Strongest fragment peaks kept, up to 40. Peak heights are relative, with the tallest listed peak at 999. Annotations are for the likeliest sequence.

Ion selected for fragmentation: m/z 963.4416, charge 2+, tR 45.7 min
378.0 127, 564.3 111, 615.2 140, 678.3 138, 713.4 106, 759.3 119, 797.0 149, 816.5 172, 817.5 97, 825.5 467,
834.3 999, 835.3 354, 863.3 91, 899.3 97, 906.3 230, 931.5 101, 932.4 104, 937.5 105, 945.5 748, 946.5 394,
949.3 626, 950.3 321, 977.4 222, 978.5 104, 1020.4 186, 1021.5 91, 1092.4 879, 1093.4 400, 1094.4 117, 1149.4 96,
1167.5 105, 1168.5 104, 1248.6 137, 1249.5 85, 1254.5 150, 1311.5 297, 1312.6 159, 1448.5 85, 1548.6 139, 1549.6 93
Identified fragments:
378.0 y4
564.3 y5
678.3 y6
834.3 y8
949.3 y9
1020.4 y10
1167.5 y11
1254.5 y12
1311.5 y13
1448.5 y14
797.0 y16 2+
825.5 y17 2+
615.2 b6
759.3 b8
906.3 b9
977.4 b10
1092.4 b11
1149.4 b12
1248.6 b13
1548.6 b15
932.4 y9-NH3
835.3 y8 isotope
950.3 y9 isotope
978.5 b10 isotope
1021.5 y10 isotope
1093.4 b11 isotope
1249.5 b13 isotope
1312.6 y13 isotope
1549.6 b15 isotope
Interpretation: YLGGSHGSFAN[Deamidated]GVNWSSGK (0.99)
Elemental formula: C85H120N24O28 | Calculated mass: 1924.8704 Da | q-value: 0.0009 | Observed mass: 1924.869 Da

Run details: Digestion of the proteins employed trypsin. Run on LTQ Orbitrap Velos, fragmented with CID. Low-resolution MS/MS; allow 0.5 m/z on fragment masses.